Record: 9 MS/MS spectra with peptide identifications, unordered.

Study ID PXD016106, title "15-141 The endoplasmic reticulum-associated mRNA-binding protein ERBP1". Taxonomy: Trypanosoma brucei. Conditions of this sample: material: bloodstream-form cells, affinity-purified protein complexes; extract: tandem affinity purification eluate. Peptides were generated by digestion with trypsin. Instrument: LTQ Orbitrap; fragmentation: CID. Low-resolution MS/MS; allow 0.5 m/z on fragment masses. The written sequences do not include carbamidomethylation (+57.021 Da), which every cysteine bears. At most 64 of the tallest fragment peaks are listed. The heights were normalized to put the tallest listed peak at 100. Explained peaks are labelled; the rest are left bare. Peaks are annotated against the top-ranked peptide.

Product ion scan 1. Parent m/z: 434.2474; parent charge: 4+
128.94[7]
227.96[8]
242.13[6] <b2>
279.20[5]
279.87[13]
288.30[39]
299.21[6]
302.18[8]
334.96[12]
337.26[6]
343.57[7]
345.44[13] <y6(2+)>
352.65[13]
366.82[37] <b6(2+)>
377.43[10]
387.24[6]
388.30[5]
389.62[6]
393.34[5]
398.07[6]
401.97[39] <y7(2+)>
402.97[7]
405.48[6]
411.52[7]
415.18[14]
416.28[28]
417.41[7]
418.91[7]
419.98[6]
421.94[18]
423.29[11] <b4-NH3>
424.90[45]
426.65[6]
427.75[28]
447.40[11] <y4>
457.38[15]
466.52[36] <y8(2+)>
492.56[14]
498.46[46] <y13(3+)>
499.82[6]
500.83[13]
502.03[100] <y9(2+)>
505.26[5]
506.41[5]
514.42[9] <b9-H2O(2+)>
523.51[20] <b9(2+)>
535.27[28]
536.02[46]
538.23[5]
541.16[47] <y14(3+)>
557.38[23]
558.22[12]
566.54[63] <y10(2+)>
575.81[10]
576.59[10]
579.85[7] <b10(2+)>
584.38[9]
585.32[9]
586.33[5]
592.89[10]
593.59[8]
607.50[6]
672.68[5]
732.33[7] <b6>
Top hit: LKTPYEAELIETAKK (confidence 99%)

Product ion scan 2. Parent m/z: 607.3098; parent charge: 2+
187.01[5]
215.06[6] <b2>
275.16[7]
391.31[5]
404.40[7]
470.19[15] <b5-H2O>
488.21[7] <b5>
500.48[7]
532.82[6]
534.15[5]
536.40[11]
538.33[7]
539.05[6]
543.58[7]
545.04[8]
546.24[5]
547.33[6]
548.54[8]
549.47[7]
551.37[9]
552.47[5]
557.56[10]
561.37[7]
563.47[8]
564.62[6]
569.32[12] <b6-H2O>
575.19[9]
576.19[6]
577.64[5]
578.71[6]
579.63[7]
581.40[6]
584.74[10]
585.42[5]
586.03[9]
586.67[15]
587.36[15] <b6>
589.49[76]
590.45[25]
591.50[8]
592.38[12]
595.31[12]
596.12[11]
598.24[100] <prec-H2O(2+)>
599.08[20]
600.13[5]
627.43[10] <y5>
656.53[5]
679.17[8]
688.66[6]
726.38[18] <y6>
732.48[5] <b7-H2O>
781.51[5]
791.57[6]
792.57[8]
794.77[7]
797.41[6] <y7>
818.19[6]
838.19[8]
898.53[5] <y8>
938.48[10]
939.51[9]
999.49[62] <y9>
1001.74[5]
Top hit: TITTAVYEMGK (confidence 99%)

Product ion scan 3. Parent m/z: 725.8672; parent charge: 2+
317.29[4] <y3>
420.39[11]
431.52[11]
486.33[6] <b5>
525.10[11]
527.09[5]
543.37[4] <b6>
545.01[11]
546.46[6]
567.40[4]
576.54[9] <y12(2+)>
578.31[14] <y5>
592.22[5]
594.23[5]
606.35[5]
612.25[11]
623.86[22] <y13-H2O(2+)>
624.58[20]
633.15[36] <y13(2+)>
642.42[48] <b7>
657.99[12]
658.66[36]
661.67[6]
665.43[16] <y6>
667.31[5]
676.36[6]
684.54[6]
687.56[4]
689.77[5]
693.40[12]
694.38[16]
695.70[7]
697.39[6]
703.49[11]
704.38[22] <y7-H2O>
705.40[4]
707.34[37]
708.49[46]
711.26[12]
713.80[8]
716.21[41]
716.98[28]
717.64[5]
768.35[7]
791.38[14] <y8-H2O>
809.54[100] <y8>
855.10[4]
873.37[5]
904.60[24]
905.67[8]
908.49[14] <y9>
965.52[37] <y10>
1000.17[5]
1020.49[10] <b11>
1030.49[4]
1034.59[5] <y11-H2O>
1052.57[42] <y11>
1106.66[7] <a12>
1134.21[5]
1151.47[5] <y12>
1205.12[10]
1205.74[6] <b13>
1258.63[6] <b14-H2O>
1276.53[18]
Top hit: SVLVSGVSGSM(ox)NAAR (confidence 99%)

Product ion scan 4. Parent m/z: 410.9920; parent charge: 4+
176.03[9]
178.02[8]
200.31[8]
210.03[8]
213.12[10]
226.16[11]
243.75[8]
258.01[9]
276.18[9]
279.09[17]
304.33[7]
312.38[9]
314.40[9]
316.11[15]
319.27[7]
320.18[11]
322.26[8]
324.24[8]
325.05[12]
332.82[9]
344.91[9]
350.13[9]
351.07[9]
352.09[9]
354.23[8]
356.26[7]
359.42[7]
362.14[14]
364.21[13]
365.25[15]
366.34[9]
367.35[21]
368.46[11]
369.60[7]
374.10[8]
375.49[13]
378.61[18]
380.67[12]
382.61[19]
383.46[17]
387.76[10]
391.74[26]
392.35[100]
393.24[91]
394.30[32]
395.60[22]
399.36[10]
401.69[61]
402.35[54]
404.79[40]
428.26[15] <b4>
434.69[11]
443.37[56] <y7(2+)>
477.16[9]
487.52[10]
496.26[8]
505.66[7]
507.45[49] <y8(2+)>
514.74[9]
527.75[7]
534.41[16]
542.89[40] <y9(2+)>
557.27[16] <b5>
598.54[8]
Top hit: KLSVEAQQNLLNKR (confidence 85%)

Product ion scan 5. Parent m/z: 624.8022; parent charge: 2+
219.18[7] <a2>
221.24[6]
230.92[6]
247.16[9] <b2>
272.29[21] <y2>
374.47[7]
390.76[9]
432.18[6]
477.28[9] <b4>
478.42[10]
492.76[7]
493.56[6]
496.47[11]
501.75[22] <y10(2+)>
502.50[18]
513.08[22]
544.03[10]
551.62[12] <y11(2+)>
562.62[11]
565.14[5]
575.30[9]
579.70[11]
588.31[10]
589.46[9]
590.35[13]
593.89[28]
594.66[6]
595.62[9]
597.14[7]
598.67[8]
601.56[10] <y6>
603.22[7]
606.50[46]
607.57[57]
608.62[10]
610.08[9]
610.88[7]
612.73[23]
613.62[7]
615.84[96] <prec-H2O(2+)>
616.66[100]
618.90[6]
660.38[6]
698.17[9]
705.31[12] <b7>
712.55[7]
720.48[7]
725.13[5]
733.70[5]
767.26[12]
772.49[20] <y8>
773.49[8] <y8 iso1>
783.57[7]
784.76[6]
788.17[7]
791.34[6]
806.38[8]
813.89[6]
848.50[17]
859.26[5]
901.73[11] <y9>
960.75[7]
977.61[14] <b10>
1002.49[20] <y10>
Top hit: FVTEGNGGTNPR (confidence 99%)

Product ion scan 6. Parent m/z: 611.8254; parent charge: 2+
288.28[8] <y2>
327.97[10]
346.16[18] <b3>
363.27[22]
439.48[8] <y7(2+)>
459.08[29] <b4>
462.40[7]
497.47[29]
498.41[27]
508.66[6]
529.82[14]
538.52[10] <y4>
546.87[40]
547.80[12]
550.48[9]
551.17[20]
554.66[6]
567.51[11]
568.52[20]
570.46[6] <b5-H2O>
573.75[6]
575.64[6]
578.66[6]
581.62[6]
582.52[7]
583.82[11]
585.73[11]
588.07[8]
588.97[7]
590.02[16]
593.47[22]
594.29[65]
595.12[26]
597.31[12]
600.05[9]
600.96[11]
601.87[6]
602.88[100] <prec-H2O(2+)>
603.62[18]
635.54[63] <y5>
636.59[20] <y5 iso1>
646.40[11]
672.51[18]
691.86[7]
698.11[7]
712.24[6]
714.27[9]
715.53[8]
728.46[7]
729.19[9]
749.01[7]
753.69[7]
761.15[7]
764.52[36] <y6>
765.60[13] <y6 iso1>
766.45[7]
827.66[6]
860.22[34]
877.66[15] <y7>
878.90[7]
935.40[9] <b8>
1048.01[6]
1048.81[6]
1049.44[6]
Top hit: (ac)-SSEIEPHILR (confidence 99%)

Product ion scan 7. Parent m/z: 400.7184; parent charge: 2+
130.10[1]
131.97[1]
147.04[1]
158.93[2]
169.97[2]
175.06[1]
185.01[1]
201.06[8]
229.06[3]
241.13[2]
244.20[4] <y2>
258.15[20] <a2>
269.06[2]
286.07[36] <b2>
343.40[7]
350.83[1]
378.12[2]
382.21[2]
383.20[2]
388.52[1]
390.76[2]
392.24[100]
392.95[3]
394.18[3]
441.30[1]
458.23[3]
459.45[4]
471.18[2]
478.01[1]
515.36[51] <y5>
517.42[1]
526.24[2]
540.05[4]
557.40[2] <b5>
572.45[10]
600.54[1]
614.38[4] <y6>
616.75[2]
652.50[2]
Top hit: WVGDVPK (confidence 99%)

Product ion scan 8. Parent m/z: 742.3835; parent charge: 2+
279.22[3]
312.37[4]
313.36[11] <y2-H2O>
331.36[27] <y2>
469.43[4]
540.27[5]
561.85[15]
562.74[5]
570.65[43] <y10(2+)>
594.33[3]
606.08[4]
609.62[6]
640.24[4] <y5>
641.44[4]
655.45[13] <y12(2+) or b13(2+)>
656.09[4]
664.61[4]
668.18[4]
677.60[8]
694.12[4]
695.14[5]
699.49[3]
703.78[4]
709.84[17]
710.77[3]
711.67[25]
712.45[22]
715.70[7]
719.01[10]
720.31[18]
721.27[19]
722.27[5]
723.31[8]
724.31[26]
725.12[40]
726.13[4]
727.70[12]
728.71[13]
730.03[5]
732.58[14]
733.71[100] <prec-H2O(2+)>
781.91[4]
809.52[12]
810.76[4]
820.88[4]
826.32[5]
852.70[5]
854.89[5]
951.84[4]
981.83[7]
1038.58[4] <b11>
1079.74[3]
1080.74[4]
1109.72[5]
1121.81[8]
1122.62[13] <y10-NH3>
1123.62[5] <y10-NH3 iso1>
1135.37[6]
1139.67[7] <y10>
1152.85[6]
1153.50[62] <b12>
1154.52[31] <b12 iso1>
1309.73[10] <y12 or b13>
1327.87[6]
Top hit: SSGIPSTTIHGDRR (confidence 99%)

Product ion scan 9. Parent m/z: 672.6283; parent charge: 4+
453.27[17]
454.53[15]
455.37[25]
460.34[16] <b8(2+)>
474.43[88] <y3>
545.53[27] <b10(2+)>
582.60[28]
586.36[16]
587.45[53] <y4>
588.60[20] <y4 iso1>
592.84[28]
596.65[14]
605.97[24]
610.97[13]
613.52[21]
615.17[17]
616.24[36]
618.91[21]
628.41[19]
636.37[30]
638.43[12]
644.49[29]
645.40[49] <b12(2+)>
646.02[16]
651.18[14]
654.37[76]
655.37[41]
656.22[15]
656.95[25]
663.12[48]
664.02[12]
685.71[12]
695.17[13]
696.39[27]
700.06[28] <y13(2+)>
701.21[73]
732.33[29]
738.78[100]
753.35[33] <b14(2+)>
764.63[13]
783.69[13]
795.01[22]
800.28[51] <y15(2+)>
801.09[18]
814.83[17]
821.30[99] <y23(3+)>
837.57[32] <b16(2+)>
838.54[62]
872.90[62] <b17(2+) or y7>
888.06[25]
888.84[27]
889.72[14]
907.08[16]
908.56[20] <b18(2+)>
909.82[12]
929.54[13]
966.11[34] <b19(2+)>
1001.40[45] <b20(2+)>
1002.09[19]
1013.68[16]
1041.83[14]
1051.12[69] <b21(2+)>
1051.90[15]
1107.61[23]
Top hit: LLPPRQDVAVSLTDPAAADAVLWLR (confidence 99%)